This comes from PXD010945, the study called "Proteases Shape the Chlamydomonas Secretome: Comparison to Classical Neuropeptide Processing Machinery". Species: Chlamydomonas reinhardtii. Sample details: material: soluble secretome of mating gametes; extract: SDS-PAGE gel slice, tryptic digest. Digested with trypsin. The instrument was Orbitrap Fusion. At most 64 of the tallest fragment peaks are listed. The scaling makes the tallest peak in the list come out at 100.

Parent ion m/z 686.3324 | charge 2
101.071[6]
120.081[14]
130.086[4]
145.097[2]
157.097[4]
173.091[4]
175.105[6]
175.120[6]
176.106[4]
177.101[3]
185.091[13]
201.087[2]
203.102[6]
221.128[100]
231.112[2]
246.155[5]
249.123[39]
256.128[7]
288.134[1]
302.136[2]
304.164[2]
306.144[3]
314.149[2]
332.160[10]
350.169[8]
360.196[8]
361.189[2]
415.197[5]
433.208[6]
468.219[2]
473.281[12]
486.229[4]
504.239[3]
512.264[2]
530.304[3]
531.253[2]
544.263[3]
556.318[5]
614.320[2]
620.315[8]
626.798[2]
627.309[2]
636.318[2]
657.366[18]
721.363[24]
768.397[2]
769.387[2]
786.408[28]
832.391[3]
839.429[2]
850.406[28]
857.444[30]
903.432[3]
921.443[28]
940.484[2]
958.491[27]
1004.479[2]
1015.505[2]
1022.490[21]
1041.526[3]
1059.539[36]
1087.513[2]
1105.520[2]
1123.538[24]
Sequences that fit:
- TFTTAETM[+15.9949]LNAR	0.99
Calculated mass: 1370.6500 Da
Precursor mass error: +0.2 ppm
Share of listed intensity explained: 87%
Taxon: Chlamydomonas reinhardtii
Neutral mass: 1370.650 Da
Residues whose order the peaks leave open: T1-F2
Annotation:
* 175.120 = y1
* 246.155 = y2
* 360.196 = y3
* 473.281 = y4
* 620.315 = y5
* 721.363 = y6
* 361.189 = y6^2
* 850.406 = y7
* 921.443 = y8
* 1022.490 = y9
* 1123.538 = y10
* 249.123 = b2
* 350.169 = b3
* 556.318 = y5-CH4SO
* 657.366 = y6-CH4SO
* 786.408 = y7-CH4SO
* 832.391 = y7-H2O
* 857.444 = y8-CH4SO
* 903.432 = y8-H2O
* 958.491 = y9-CH4SO
* 1004.479 = y9-H2O
* 1059.539 = y10-CH4SO
* 1105.520 = y10-H2O
* 626.798 = y11-H2O^2
* 231.112 = b2-H2O
* 332.160 = b3-H2O
* 433.208 = b4-H2O
* 504.239 = b5-H2O
* 221.128 = a2
* 145.097 = internal TA-CO
* 173.091 = internal TA
* 175.105 = internal TT-CO
* 185.091 = internal TT-H2O
* 201.087 = internal AE
* 203.102 = internal TT
* 302.136 = internal TAE
* 120.081 = immonium F